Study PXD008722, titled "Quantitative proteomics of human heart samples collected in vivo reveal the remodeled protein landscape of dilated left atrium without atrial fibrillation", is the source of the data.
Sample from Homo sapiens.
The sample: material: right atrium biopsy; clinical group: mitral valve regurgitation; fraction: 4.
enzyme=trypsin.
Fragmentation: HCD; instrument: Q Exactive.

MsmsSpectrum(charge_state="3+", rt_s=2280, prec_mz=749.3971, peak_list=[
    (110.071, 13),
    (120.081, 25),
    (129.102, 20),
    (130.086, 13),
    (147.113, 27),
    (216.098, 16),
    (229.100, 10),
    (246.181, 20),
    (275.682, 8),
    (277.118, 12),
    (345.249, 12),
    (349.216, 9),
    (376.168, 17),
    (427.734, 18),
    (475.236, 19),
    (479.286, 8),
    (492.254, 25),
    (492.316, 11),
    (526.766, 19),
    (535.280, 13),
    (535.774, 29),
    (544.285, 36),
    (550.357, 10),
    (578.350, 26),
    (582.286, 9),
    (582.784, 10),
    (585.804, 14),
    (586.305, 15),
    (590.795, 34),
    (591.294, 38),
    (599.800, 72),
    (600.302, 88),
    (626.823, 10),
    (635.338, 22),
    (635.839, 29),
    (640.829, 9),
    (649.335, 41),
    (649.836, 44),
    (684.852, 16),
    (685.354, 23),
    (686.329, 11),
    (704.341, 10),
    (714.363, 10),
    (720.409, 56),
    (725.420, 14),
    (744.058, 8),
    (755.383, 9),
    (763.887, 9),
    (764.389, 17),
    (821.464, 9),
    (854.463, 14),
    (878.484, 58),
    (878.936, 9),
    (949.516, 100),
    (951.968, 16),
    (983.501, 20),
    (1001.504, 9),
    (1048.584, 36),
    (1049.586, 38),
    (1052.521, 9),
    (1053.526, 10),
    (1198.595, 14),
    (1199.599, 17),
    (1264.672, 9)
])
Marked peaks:
949.52 y9
600.30 b10^2+i
599.80 b10^2
878.48 y8
720.41 y6
649.84 b11^2+i
649.34 b11^2
1049.59 y10+i
591.29 b10-H2O^2+i
1048.58 y10
590.80 b10-H2O^2
535.77 b9^2
147.11 y1
578.35 b5
492.25 b8^2
120.08 F immonium
685.35 b12^2+i
983.50 b8
129.10 y1-H2O
246.18 y2
475.24 internal PMFV
526.77 b9-H2O^2
427.73 b7^2
1199.60 b10+i
376.17 internal PMF
216.10 internal SQ
684.85 b12^2
854.46 b7
1198.60 b10
725.42 b6
110.07 H immonium
130.09 y1-NH3
277.12 internal FE
345.25 y3
492.32 y4
550.36 a5
229.10 internal PM
1053.53 b9-H2O+i
1052.52 b9-H2O
763.89 b14^2
821.46 y7
479.29 b4
ID: KRGHVFEESQVAGTPMFVVK
Match confidence: 99%
Chemical formula: C101H160N28O28S
Error: +0.8 ppm
Intensity explained: 79%
Bond coverage: 15 of 19
Protein: Elongation factor 2 (EEF2, P13639)
Protein positions: 766-785
Species: Homo sapiens
Order taken from the database: K1-H4, P15-M16